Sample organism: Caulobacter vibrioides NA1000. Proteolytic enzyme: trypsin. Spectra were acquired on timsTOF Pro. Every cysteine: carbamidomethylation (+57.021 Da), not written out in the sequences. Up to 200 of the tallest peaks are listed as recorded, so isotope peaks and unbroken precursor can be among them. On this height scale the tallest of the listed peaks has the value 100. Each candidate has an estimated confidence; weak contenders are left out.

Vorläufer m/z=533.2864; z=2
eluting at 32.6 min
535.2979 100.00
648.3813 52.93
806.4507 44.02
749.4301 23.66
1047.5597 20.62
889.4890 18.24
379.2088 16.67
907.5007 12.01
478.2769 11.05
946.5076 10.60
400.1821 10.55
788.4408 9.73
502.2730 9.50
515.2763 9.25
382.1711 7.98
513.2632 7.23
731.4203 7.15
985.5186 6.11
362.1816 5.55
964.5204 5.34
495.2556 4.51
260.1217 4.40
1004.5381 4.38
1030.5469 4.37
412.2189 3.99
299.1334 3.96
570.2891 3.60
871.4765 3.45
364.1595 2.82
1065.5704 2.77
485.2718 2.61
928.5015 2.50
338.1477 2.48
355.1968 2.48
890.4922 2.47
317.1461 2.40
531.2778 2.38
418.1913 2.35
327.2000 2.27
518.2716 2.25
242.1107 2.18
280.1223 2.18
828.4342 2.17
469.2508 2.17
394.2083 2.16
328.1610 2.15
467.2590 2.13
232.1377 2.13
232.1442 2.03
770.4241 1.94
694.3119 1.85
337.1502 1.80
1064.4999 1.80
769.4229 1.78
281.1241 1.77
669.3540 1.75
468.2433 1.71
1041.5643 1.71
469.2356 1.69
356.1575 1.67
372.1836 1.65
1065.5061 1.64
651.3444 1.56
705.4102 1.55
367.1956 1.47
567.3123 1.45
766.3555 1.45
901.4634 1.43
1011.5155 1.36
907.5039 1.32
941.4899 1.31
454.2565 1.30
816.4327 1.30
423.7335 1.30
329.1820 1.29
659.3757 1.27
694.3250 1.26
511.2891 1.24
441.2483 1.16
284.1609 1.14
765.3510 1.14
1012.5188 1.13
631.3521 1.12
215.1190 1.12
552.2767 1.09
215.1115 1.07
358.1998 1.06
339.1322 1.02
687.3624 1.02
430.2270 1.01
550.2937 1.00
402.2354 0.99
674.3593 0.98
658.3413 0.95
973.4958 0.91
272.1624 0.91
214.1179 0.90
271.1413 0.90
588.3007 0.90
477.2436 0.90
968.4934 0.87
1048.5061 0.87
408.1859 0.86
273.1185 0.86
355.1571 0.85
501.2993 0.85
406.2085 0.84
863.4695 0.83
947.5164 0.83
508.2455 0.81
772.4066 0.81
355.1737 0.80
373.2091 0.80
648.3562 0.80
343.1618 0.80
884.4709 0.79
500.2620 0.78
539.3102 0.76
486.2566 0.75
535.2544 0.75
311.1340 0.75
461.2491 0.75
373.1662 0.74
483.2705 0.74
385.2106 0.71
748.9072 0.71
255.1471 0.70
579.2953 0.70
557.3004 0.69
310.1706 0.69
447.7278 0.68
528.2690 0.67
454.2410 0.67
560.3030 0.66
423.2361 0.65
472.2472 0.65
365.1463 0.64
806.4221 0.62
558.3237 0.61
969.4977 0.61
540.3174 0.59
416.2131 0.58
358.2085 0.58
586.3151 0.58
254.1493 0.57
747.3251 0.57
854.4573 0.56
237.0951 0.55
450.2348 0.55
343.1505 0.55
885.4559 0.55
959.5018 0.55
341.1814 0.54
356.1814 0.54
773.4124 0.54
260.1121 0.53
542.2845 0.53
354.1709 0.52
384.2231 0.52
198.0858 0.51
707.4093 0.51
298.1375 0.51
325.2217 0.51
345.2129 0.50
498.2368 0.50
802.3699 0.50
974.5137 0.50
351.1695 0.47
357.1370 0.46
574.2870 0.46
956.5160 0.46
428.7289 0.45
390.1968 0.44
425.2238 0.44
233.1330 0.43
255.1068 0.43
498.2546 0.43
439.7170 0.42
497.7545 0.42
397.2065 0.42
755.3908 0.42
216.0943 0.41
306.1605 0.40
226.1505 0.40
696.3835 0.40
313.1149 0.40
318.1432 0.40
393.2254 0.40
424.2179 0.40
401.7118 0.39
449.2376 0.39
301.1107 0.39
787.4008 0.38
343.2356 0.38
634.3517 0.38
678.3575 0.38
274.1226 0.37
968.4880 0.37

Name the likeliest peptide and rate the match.
- TGTGTLGVFGR | very high

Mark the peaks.
215.11 y2-NH3
232.14 y2
242.11 b3-H2O
254.15 int(GTL-H2O)
260.12 b3
272.16 int(GTL)
299.13 b4-H2O
317.15 b4
329.18 int(GTLG)
362.18 y3-NH3
373.21 int(TGTL)
379.21 y3
390.20 a5
400.18 b5-H2O
418.19 b5
454.26 y9^2
461.25 y4-NH3
478.28 y4
513.26 b6-H2O
518.27 y5-NH3
531.28 b6
535.30 y5
560.30 a7
570.29 b7-H2O
588.30 b7
631.35 y6-NH3
648.38 y6
659.38 a8
669.35 b8-H2O
687.36 b8
731.42 y7-H2O
749.43 y7
788.44 y8-H2O
806.45 y8
816.43 b9-H2O
889.49 y9-H2O
890.49 y9-H2O+i
907.50 y9
946.51 y10-H2O
947.52 y10-H2O+i
964.52 y10
1065.57 precursor

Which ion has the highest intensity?
The signal at m/z 535.2979 is annotated y5: the last 5 residues (GVFGR), charge 1+.

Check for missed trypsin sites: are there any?
Zero missed sites.

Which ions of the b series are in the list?
b3, b4, b5, b6, b7 and b8.